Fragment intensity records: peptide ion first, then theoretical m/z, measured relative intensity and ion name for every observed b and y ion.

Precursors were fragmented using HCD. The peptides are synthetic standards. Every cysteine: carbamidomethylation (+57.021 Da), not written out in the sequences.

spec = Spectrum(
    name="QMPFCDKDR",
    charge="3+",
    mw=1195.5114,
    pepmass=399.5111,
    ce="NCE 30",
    Mz=[175.119, 209.624, 260.106, 267.138, 290.146, 347.153, 418.241, 420.687, 469.213, 533.268, 534.734, 693.298, 840.367, 937.420],
    rel_int=[67.7, 1.9, 3.5, 2.0, 16.7, 29.2, 39.4, 76.5, 100.0, 43.7, 3.8, 83.7, 67.4, 1.8],
    assignment=["y1+", "y3++", "b2+", "y4++", "y2+", "y5++", "y3+", "y6++", "y7++", "y4+", "y8++", "y5+", "y6+", "y7+"]
)

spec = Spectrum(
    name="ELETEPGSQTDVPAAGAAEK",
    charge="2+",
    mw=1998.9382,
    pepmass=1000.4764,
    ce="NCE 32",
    Mz=[147.113, 243.134, 276.155, 347.193, 372.177, 418.230, 473.224, 475.251, 546.288, 602.267, 617.325, 699.847, 714.378, 756.341, 764.368, 813.446, 843.373, 928.473, 971.432, 1029.521, 1157.580, 1244.612, 1286.575, 1301.633, 1398.686, 1527.729, 1628.776],
    rel_int=[3.9, 14.6, 3.7, 8.4, 11.8, 3.4, 6.5, 13.6, 11.3, 3.7, 3.5, 41.0, 100.0, 0.5, 0.8, 18.7, 0.9, 10.6, 0.4, 15.2, 3.5, 4.5, 0.6, 5.3, 49.4, 1.6, 1.3],
    assignment=["y1+", "b2+", "y2+", "y3+", "b3+", "y4+", "b4+", "y5+", "y6+", "b5+", "y7+", "y15++", "y8+", "b7+", "y16++", "y9+", "b8+", "y10+", "b9+", "y11+", "y12+", "y13+", "b12+", "y14+", "y15+", "y16+", "y17+"]
)

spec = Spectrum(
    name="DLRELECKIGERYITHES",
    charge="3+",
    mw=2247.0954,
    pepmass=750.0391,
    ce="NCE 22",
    Mz=[106.050, 229.118, 235.092, 372.151, 473.199, 579.303, 750.385, 756.389, 888.459, 938.983, 1007.512],
    rel_int=[0.1, 0.1, 0.1, 0.2, 0.1, 0.1, 100.0, 0.2, 0.2, 0.3, 0.4],
    assignment=["y1+", "b2+", "y2+", "y3+", "y4+", "b9++", "b12++", "b6+", "b14++", "b15++", "b16++"]
)

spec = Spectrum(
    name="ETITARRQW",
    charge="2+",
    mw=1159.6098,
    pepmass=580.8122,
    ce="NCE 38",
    Mz=[205.097, 231.098, 333.156, 414.738, 465.767, 478.767, 489.257, 516.291, 672.367, 817.443, 828.469],
    rel_int=[21.4, 86.0, 7.8, 73.4, 59.9, 100.0, 29.2, 89.5, 11.8, 16.2, 11.7],
    assignment=["y1+", "b2+", "y2+", "b7++", "y7++", "b8++", "y3+", "y8++", "b6+", "y6+", "b7+"]
)

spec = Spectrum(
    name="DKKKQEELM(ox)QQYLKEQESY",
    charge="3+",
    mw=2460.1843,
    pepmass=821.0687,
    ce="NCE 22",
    Mz=[182.081, 244.129, 269.113, 372.224, 398.156, 443.735, 500.277, 526.214, 573.795, 637.824, 658.312, 701.853, 757.420, 783.385, 788.372, 839.927, 886.463, 896.436, 903.975, 968.496, 999.547, 1032.525, 1045.491, 1059.499, 1097.046, 1109.538, 1140.562, 1187.558, 1315.616],
    rel_int=[44.9, 5.3, 73.2, 7.3, 12.8, 6.3, 5.9, 7.7, 39.3, 26.5, 8.9, 69.9, 6.0, 100.0, 10.0, 67.6, 5.5, 30.1, 21.2, 16.8, 4.8, 38.8, 8.6, 34.2, 59.2, 12.8, 28.1, 10.3, 4.3],
    assignment=["y1+", "b2+", "y2+", "b3+", "y3+", "b7++", "b8++", "y4+", "b9++", "b10++", "y10++", "b11++", "b6+", "b12++", "y12++", "b13++", "b7+", "y7+", "b14++", "b15++", "b8+", "b16++", "y16++", "y8+", "b17++", "y17++", "b18++", "y9+", "y10+"]
)

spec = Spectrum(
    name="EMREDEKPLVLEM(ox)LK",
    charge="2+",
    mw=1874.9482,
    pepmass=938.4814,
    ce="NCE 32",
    Mz=[147.113, 260.197, 407.232, 417.191, 508.229, 536.275, 546.234, 564.771, 614.306, 649.359, 661.261, 670.848, 735.369, 748.427, 790.304, 808.887, 865.429, 873.960, 918.399, 958.564, 1086.659, 1128.535, 1215.702, 1227.604, 1340.688, 1469.730],
    rel_int=[21.2, 30.7, 56.6, 17.6, 9.2, 37.7, 9.5, 10.7, 25.5, 60.3, 100.0, 19.8, 25.3, 19.1, 51.1, 48.6, 26.4, 47.6, 98.0, 37.2, 9.1, 29.5, 28.0, 63.9, 43.2, 58.3],
    assignment=["y1+", "y2+", "y3+", "b3+", "b8++", "y4+", "b4+", "b9++", "b10++", "y5+", "b5+", "b11++", "b12++", "y6+", "b6+", "b13++", "b14++", "y14++", "b7+", "y8+", "y9+", "b9+", "y10+", "b10+", "b11+", "b12+"]
)

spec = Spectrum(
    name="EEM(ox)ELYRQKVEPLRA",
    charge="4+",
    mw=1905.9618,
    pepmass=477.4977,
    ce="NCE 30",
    Mz=[228.650, 246.156, 359.240, 366.224, 420.579, 456.293, 458.273, 501.288, 548.833, 550.299, 585.336, 593.314, 630.365, 684.404, 686.907, 751.428],
    rel_int=[14.1, 4.0, 8.4, 3.8, 37.3, 100.0, 37.3, 58.6, 4.3, 50.4, 34.9, 7.4, 15.6, 13.6, 13.6, 6.9],
    assignment=["y4++", "y2+", "y3+", "y9+++", "y10+++", "y4+", "y11+++", "y12+++", "y9++", "y13+++", "y5+", "y14+++", "y10++", "y6+", "y11++", "y12++"]
)

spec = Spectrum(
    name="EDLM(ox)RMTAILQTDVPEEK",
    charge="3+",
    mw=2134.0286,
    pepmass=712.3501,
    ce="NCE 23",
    Mz=[473.230, 482.715, 502.251, 529.772, 539.257, 595.799, 601.319, 659.828, 710.352, 716.346, 817.394, 817.400, 945.452, 964.423, 1058.536, 1077.507, 1190.591],
    rel_int=[10.4, 32.1, 56.7, 32.2, 54.6, 22.5, 14.1, 8.3, 13.5, 48.3, 89.4, 89.4, 100.0, 42.9, 37.2, 75.8, 14.0],
    assignment=["y8++", "b8++", "y4+", "y9++", "b9++", "b10++", "y5+", "b11++", "b12++", "y6+", "y7+", "b14++", "y8+", "b8+", "y9+", "b9+", "b10+"]
)

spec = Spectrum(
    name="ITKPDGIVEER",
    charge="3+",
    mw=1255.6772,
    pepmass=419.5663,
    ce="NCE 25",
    Mz=[175.119, 215.139, 266.640, 278.160, 304.162, 343.234, 433.204, 457.733, 521.780, 532.273, 572.304, 612.335, 702.378, 725.419, 817.405, 914.458],
    rel_int=[13.5, 12.1, 15.8, 1.6, 16.6, 2.2, 60.7, 20.0, 26.6, 73.8, 100.0, 24.8, 7.1, 19.9, 2.1, 48.6],
    assignment=["y1+", "b2+", "y4++", "b5++", "y2+", "b3+", "y3+", "y8++", "y9++", "y4+", "y10++", "b6+", "y6+", "b7+", "y7+", "y8+"]
)

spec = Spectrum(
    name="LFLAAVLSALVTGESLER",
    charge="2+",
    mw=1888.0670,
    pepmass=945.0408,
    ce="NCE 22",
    Mz=[175.119, 261.160, 504.278, 516.318, 615.386, 690.342, 728.471, 791.389, 886.540, 890.458, 999.624, 1003.542, 1074.579, 1098.692, 1161.611, 1274.695, 1373.763],
    rel_int=[23.3, 13.5, 24.6, 20.9, 84.9, 100.0, 23.4, 93.3, 24.9, 88.0, 45.0, 78.1, 51.4, 45.7, 95.5, 72.7, 17.9],
    assignment=["y1+", "b2+", "y4+", "b5+", "b6+", "y6+", "b7+", "y7+", "b9+", "y8+", "b10+", "y9+", "y10+", "b11+", "y11+", "y12+", "y13+"]
)

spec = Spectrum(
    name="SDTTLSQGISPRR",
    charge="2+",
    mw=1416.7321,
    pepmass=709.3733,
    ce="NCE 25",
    Mz=[175.119, 405.162, 407.238, 428.273, 515.305, 557.820, 608.344, 685.410, 900.501, 1243.628],
    rel_int=[6.8, 1.7, 1.4, 2.0, 3.3, 1.8, 100.0, 3.0, 2.5, 2.7],
    assignment=["y1+", "b4+", "y7++", "y3+", "y4+", "y10++", "y11++", "y6+", "y8+", "b12+"]
)